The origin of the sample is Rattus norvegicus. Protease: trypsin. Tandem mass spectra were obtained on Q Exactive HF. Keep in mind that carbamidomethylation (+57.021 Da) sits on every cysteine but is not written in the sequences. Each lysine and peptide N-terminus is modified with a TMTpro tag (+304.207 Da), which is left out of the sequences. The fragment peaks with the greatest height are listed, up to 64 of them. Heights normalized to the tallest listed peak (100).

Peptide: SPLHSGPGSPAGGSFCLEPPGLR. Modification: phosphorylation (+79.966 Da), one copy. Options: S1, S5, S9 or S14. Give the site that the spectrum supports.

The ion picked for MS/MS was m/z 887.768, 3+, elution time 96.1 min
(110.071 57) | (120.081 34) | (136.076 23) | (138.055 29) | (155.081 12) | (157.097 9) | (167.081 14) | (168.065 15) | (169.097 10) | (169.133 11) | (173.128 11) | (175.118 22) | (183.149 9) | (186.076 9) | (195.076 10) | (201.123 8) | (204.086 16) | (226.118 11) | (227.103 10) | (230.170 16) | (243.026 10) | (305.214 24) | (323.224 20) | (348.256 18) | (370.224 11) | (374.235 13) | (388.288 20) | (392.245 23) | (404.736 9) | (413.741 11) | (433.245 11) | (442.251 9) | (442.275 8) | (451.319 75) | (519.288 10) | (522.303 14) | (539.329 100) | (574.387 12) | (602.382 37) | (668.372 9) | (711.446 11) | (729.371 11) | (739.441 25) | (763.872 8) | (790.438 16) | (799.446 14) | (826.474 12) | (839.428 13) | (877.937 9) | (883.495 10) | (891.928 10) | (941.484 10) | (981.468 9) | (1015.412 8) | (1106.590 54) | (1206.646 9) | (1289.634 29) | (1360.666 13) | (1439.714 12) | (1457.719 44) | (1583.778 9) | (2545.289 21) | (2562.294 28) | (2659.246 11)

Localized to S9: SPLHSGPGS[Phospho]PAGGSFCLEPPGLR. The ions b5²⁺ at 413.741, b5 at 826.474 and b6 at 883.495 fit S9 and not S5. The assignment to S9 agrees with y12 at 1289.634, y13 at 1360.666 and y14 at 1457.719, while the assignment to S14 does not. The fragment evidence, b1 at 392.245, b3 at 602.382 and b4 at 739.441, agrees with S9 but not with S1.

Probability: 99%
Assigned peaks: 110.071: imm(H) | 120.081: imm(F) | 155.081: internal GP | 169.097: internal PA | 175.118: y1 | 226.118: internal PAG | 227.103: internal EP | 305.214: cleaved tag | 370.224: b4²⁺ | 392.245: b1 | 404.736: b5-H2O²⁺ | 413.741: b5²⁺ | 433.245: b6-H2O²⁺ | 442.251: b6²⁺ | 442.275: y4 | 519.288: b8²⁺ | 522.303: y5-NH3 | 539.329: y5 | 574.387: a3 | 602.382: b3 | 668.372: y6 | 711.446: a4 | 739.441: b4 | 763.872: y15-H3PO4²⁺ | 826.474: b5 | 883.495: b6 | 891.928: b16-H3PO4²⁺ | 941.484: y8 | 981.468: y20-H3PO4²⁺ | 1106.590: b9-H3PO4 | 1289.634: y12 | 1360.666: y13 | 1439.714: y14-H2O | 1457.719: y14